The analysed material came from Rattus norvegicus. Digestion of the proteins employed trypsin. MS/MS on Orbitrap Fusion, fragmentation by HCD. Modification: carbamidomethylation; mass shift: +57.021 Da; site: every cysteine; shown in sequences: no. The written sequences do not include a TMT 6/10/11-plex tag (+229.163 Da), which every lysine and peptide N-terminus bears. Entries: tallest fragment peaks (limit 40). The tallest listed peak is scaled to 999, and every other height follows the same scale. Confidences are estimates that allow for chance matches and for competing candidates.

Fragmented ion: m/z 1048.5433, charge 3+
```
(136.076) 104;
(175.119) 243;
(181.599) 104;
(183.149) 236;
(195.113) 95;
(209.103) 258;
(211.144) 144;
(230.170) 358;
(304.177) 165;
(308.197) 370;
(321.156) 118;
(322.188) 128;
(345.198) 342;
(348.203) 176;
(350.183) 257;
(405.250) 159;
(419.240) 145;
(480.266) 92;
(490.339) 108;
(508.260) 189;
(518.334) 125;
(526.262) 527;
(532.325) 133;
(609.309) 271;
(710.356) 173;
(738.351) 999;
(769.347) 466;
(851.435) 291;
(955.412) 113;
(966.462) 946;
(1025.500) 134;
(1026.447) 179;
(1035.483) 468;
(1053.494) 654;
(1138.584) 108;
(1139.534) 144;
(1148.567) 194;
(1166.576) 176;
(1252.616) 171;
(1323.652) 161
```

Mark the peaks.
175.119 is y1 +R, 526.262 is y4 +TSY, 769.347 is y6 +QD, 955.412 is y8 +AD, 1026.447 is y9 +A, 1139.534 is y10 +L, 1252.616 is y11 +L, 1323.652 is y12 +A, 345.198 is b1 +D, 508.260 is b2 +Y, 609.309 is b3 +T, 738.351 is b4 +E, 851.435 is b5 +I, 966.462 is b6 +D, 1053.494 is b7 +S, 1166.576 is b8 +I, 321.156 is y2-NH3, 1138.584 is y21-NH3++, 1035.483 is b7-H2O, 1148.567 is b8-H2O, 480.266 is a2, 710.356 is a4, 1025.500 is a7, 183.149 is int(IP-CO), 195.113 is int(PP), 209.103 is int(HA), 211.144 is int(IP), 308.197 is int(IPP), 322.188 is int(LHA), 348.203 is int(PLH), 405.250 is int(PPLP), 419.240 is int(PLHA), 518.334 is int(PPLPL), 532.325 is int(PLHAL), 136.076 is immonium Y, 230.170 is intact tag

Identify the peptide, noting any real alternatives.
DYTEIDSIPPLPLHALLAADQDTSYR 0.99

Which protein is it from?
Dmx-like 2 (Dmxl2, F1M3W5), residues 1420 to 1445.

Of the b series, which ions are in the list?
b1, b2, b3, b4, b5, b6, b7 and b8.

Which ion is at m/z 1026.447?
The peak at m/z 1026.447 is the ion y9, which here means the last 9 residues (AADQDTSYR), charge 1+.

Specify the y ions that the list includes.
y1, y4, y6, y8, y9, y10, y11 and y12.